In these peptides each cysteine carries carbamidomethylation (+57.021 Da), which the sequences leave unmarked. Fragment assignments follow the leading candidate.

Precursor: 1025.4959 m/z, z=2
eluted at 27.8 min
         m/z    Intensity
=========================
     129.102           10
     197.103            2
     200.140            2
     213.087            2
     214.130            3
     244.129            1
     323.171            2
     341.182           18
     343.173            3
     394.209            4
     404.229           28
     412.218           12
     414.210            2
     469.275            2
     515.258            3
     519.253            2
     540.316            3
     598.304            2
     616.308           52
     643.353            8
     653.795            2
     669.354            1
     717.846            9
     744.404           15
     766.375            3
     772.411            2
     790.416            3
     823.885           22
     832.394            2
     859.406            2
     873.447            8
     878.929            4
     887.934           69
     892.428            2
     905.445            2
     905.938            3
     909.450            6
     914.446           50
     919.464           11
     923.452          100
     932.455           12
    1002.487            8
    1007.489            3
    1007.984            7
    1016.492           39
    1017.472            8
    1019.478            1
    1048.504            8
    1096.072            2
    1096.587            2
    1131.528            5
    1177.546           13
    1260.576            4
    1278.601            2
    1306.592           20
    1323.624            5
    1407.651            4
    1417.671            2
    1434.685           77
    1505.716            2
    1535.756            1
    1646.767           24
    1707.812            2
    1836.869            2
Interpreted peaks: 197.103 b2-NH3, 200.140 int(KA), 213.087 int(PD), 214.130 b2, 244.129 int(DK), 341.182 int(KPD), 343.173 b3, 404.229 y3, 412.218 int(PDKA), 414.210 b4, 469.275 int(KPDK), 515.258 b5, 519.253 y4, 598.304 y5-H2O, 616.308 y5, 643.353 b6, 653.795 b11++, 717.846 b12++, 744.404 y6, 766.375 b13++, 772.411 b7-H2O, 790.416 b7, 823.885 b14++, 873.447 y7, 878.929 b15-H2O++, 887.934 b15++, 914.446 b16-H2O++, 919.464 b8, 923.452 b16++, 1002.487 y8, 1016.492 precursor-H2O++, 1048.504 b9, 1131.528 y9, 1177.546 b10, 1260.576 y10, 1278.601 a11, 1306.592 b11, 1407.651 y11, 1417.671 b12-NH3, 1434.685 b12, 1646.767 b14, 1707.812 y14, 1836.869 y15
Suggested sequence: GREATKFEEEEKPDKAW - 0.99
Mods: none | Precursor mass error: -1.5 ppm | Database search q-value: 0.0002 | Source protein: Protein PRRC2B (PRRC2B, Q5JSZ5) | Residues: 1014-1030 | Taxon: Homo sapiens

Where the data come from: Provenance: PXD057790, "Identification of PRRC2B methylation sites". Organism(s): Homo sapiens. Recorded for this sample: strain: HEK 293T; extract: chymotrypsin digest. Protein digestion was performed with chymotrypsin. The instrument was Q Exactive, and the fragmentation method was HCD.